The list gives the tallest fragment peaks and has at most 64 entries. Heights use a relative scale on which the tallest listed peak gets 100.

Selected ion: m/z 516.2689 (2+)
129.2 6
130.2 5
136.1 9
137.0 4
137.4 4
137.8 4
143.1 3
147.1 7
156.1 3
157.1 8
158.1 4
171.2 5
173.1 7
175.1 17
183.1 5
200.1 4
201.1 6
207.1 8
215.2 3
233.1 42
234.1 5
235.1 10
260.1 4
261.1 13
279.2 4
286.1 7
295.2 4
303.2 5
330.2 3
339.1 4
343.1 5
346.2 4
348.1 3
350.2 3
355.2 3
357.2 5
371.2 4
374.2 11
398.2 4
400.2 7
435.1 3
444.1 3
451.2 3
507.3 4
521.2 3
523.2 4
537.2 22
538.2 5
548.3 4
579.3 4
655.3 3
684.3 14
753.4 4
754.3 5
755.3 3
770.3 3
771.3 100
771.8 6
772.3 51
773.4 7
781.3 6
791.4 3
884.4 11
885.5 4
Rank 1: FLSFYAQR
Probability: 99%
Molecular formula: C50H70N12O12
Calculated mass: 1030.5236 Da
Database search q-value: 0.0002
Protein's organism: Trichodesmium erythraeum
Measured neutral mass: 1030.523 Da
Order taken from the database: none
Identified fragments:
129.2 6 n/a
130.2 5 n/a
136.1 9 imm Y
137.0 4 n/a
137.4 4 n/a
137.8 4 n/a
143.1 3 n/a
147.1 7 n/a
156.1 3 n/a
157.1 8 y1-H2O
158.1 4 n/a
171.2 5 n/a
173.1 7 n/a
175.1 17 y1
183.1 5 n/a
200.1 4 n/a
201.1 6 n/a
207.1 8 n/a
215.2 3 n/a
233.1 42 a2
234.1 5 n/a
235.1 10 n/a
260.1 4 n/a
261.1 13 b2
279.2 4 n/a
286.1 7 y2-NH3
295.2 4 n/a
303.2 5 y2
330.2 3 b3-H2O
339.1 4 n/a
343.1 5 n/a
346.2 4 n/a
348.1 3 b3
350.2 3 n/a
355.2 3 n/a
357.2 5 y3-NH3
371.2 4 n/a
374.2 11 y3
398.2 4 n/a
400.2 7 n/a
435.1 3 n/a
444.1 3 n/a
451.2 3 n/a
507.3 4 n/a
521.2 3 n/a
523.2 4 n/a
537.2 22 y4
538.2 5 y4+i
548.3 4 n/a
579.3 4 n/a
655.3 3 n/a
684.3 14 y5
753.4 4 y6-H2O
754.3 5 y6-NH3
755.3 3 y6-NH3+i
770.3 3 n/a
771.3 100 y6
771.8 6 n/a
772.3 51 n/a
773.4 7 n/a
781.3 6 n/a
791.4 3 n/a
884.4 11 y7
885.5 4 y7+i

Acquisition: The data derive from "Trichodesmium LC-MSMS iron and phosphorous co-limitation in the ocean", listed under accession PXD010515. The sample material stems from Trichodesmium erythraeum IMS101. Recorded for this sample: strain: IMS101. The proteins had been digested by trypsin. Mass spectrometer used: Orbitrap Fusion. Low-resolution MS/MS; allow 0.5 m/z on fragment masses.